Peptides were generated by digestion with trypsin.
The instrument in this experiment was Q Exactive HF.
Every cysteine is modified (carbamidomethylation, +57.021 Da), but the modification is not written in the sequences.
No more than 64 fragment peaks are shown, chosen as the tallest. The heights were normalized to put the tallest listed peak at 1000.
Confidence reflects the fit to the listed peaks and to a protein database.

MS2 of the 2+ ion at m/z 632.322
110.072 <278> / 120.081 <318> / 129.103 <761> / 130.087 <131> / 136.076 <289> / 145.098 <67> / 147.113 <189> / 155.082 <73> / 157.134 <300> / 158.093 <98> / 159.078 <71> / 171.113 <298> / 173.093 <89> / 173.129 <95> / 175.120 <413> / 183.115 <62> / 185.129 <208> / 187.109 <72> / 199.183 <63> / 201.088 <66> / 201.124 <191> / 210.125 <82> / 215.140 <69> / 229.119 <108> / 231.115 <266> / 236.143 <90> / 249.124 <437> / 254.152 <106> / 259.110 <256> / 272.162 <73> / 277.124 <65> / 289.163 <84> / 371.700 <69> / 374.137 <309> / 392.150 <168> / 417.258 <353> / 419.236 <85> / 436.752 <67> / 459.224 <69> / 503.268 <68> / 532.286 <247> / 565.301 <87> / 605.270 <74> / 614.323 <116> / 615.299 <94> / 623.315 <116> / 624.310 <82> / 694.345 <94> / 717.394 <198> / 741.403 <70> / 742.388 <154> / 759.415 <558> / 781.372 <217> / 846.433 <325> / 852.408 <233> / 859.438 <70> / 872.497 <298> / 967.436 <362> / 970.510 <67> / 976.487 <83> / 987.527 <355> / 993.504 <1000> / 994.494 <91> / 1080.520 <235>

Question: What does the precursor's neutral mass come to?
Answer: M = (m/z − 1.00728) × 2 = 1262.629 Da.

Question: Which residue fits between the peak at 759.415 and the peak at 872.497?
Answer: The two peaks differ by 113.082; this matches leucine or isoleucine (L/I), residue mass 113.084.

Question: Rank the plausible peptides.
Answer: EFDLQVDNRK
Reliability: near certain, 99%

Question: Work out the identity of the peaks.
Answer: imm(F) at 120.081, y1-H2O at 129.103, y1-NH3 at 130.087, y1 at 147.113, a2 at 249.124, b2-H2O at 259.110, y6-NH3²⁺ at 371.700, b3-H2O at 374.137, b3 at 392.150, y3 at 417.258, y7²⁺ at 436.752, y4 at 532.286, y5-NH3 at 614.323, parent-H2O²⁺ at 623.315, y6-H2O at 741.403, y6-NH3 at 742.388, y6 at 759.415, y7 at 872.497, y8 at 987.527

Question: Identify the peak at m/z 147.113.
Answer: At m/z 147.113: y1, corresponding to the last residue (K), charge 1+.

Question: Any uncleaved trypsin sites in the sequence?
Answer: 1, namely after R9.

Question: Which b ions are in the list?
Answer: b3.

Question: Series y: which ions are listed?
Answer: y1, y3, y4, y6, y7 and y8.